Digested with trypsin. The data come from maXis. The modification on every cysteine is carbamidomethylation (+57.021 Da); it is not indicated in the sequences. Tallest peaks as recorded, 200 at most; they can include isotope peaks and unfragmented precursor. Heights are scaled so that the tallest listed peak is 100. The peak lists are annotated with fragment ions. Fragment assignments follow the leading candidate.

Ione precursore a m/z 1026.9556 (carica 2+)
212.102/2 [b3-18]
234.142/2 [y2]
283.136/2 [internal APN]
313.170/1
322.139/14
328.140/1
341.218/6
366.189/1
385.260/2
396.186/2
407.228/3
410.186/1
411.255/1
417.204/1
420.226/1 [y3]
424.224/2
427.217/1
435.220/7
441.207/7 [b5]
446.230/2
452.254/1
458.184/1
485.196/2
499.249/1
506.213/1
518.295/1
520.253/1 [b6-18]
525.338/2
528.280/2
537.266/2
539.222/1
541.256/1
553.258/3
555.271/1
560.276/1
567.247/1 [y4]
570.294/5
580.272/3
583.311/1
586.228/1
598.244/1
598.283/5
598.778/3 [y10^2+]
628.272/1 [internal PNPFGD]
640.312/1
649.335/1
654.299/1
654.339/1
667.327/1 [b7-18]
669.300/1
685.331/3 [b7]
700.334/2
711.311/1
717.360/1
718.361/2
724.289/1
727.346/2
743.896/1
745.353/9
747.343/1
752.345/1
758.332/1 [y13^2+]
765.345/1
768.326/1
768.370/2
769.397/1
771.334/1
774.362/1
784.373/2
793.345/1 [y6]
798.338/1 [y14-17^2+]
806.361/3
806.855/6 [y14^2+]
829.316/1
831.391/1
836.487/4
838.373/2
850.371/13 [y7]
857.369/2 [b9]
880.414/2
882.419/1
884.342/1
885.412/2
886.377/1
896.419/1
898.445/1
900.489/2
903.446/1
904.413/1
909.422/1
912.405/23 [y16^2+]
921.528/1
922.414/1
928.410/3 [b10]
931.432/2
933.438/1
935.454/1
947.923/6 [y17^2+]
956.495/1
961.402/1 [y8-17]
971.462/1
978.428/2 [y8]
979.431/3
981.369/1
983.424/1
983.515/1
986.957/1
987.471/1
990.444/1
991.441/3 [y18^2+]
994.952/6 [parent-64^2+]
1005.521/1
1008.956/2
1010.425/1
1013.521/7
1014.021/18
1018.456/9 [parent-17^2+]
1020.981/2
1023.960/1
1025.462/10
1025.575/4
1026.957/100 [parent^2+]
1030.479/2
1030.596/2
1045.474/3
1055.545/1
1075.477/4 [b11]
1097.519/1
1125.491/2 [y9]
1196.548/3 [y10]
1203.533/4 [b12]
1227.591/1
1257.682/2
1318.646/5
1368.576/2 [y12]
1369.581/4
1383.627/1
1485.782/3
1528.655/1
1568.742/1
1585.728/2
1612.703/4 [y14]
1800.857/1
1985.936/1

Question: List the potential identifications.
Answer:
- ASAPNPFGDAFQGPEM(+15.99)WSK (prob. 0.99)

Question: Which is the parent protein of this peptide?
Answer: Hsp70-Hsp90 organizing protein 2 (HOP2, Q5XEP2), residues 122 to 140; number of other genes with the same peptide: 2.